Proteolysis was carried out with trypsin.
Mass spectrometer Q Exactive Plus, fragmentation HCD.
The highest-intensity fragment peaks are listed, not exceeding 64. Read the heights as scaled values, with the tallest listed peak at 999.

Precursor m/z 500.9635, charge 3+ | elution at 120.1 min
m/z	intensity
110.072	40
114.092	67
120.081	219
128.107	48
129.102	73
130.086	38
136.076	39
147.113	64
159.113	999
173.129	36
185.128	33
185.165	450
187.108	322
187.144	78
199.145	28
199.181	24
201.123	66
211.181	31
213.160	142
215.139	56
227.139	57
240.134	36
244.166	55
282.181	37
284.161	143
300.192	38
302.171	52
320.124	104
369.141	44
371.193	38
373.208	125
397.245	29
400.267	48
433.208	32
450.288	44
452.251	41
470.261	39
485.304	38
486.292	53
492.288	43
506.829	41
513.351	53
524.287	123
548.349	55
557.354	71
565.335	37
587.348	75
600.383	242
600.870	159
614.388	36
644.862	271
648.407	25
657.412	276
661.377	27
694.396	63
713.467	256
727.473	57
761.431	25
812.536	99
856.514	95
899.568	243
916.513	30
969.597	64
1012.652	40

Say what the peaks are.
147.113: y1 +K
373.208: y3 +PE
187.108: y3++
486.292: y4 +L
614.388: y5 +K
727.473: y6 +L
856.514: y7 +E
969.597: y8 +L
485.304: y8++
587.348: y10++ +GF
644.862: y11++ +D
694.396: y12++ +V
213.160: b2 +LV
129.102: y1-H2O
130.086: y1-NH3
185.165: a2
300.192: a3
320.124: int. DGF
433.208: int. DGFL
120.081: imm(F)

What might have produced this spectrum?
1. LVDGFLELKLPEK	almost certain, 99%
Probably co-isolated: SVLSTLSVLSIRPK (3+), giving y2 244.166, y3 400.267, y4 513.351, y5 600.383, y6 713.467, y7 812.536, y8 899.568, y9 1012.652